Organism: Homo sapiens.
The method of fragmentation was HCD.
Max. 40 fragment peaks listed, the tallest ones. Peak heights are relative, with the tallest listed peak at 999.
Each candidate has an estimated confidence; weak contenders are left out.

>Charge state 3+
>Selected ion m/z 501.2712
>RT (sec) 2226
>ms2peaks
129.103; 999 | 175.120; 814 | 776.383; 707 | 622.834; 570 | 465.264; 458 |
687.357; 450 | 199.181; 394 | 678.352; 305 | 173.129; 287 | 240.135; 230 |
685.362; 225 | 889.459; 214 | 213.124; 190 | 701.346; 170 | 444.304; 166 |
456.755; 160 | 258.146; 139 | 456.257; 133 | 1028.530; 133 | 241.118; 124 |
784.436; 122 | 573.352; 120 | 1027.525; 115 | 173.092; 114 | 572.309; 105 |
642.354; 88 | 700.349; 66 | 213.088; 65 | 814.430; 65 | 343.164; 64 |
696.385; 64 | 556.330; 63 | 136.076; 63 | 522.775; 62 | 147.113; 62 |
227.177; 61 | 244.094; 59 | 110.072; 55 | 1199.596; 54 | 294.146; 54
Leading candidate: KETVDQVEELRR
Confidence: very high
Could also be: none
Modified residues: none
Molecular formula: C62H108N20O23
Precursor mass error: +1.4 ppm
Share of listed intensity explained: 57%
Backbone bonds with an ion: 9 of 11
Precursor neutral mass: 1500.792 Da
Order not shown by the fragments: V7-E8, L10-R11
Peaks accounted for: 175.120 y1, 444.304 y3, 573.352 y4, 465.264 y7++, 522.775 y8++, 572.309 y9++, 622.834 y10++, 687.357 y11++, 258.146 b2, 701.346 b6, 556.330 y4-NH3, 685.362 y5-NH3, 784.436 y6-NH3, 456.257 y7-H2O++, 456.755 y7-NH3++, 1027.525 y8-NH3, 678.352 y11-H2O++, 240.135 b2-H2O, 241.118 b2-NH3, 244.094 internal DQ, 343.164 internal VDQ, 1028.530 y8-NH3 isotope